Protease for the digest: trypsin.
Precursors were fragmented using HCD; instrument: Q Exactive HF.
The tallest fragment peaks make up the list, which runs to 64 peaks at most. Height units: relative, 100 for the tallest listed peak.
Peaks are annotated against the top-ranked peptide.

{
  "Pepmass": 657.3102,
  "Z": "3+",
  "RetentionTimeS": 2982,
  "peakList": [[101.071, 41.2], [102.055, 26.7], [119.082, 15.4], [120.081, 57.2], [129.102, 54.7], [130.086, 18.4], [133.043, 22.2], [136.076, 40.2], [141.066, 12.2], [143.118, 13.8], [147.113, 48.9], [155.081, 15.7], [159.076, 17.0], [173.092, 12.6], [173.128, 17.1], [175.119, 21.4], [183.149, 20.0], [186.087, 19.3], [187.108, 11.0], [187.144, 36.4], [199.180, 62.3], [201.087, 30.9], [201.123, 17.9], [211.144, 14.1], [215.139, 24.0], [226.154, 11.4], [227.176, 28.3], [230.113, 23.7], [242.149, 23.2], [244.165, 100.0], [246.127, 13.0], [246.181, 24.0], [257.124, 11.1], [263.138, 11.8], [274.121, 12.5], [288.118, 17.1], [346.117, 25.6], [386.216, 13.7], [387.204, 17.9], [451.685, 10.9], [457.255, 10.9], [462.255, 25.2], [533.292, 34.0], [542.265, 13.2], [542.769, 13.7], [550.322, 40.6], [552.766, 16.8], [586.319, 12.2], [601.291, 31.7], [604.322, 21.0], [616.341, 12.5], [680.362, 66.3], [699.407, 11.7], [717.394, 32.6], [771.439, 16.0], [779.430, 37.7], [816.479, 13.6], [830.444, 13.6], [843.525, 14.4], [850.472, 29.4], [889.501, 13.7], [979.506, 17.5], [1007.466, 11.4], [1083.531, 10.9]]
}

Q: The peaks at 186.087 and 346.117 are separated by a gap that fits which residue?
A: That is a gap of 160.030, so it matches cysteine (C) with carbamidomethylation (residue mass 160.031).

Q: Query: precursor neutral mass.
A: Mass (neutral) 1968.909 Da, computed as (m/z − 1.00728) × 3.

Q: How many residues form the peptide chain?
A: The peptide is 19 residues long.

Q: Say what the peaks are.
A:
102.055  imm. E
120.081  imm. F
129.102  y1-H2O
130.086  y1-NH3
133.043  imm. C(cam)
147.113  y1
186.087  b2
230.113  int(ASA)
246.181  y2
288.118  int(SAE)
346.117  b3
462.255  y4
533.292  y5
680.362  y6
779.430  y7
850.472  y8
979.506  y9

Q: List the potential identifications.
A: ANC[+57.0215]IDSTASAEAVFASEVK
Estimated confidence: 99%
Alternative assignments: none

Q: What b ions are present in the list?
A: b2 and b3.

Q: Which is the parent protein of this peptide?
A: rRNA 2'-O-methyltransferase fibrillarin (FBL, P22087), residues 266 to 284.

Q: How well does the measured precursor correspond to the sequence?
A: From the calculated m/z, 657.3106, an error of -0.6 ppm follows.